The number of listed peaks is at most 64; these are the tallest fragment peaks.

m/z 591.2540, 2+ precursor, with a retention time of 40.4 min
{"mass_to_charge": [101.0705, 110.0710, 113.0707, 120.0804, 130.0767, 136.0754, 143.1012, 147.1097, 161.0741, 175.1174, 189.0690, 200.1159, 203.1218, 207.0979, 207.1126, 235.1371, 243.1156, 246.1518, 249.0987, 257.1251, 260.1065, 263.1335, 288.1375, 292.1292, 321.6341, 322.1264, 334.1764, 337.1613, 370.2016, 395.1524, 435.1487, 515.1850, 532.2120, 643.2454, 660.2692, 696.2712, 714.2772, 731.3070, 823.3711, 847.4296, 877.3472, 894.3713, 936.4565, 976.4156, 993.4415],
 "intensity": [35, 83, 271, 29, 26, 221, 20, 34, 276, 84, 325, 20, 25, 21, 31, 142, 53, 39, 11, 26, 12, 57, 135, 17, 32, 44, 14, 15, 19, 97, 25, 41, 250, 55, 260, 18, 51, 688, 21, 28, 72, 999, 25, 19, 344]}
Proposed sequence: GMVYAQHC[Methylthio]AR 0.99
Molecular formula: C48H76N16O13S3
Calculated mass: 1180.4940 Da
Cleavages seen: 7 of 9
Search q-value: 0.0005
From protein: Vitellogenin (EOD39_12989, A0A662YPP2)
Position in protein: 193-202
Termini: one end was not made by the enzyme
Stretches of unproven order: G1-M2, C8-A9
Ions assigned: y1 (175.1174) | y3 (395.1524) | y4 (532.2120) | y5 (660.2692) | y6 (731.3070) | y7 (894.3713) | y8 (993.4415) | b2 (189.0690) | b3 (288.1375) | y4-NH3 (515.1850) | y5-NH3 (643.2454) | y5-NH3^2 (322.1264) | y6-NH3 (714.2772) | y7-NH3 (877.3472) | y8-NH3 (976.4156) | a2 (161.0741) | internal VYA (334.1764) | internal AQH (337.1613) | imm Q (101.0705) | imm H (110.0710) | imm Y (136.0754)

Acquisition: The biological material was derived from Acipenser baerii. The protease here was trypsin. Mass spectrometer: Orbitrap Exploris 480.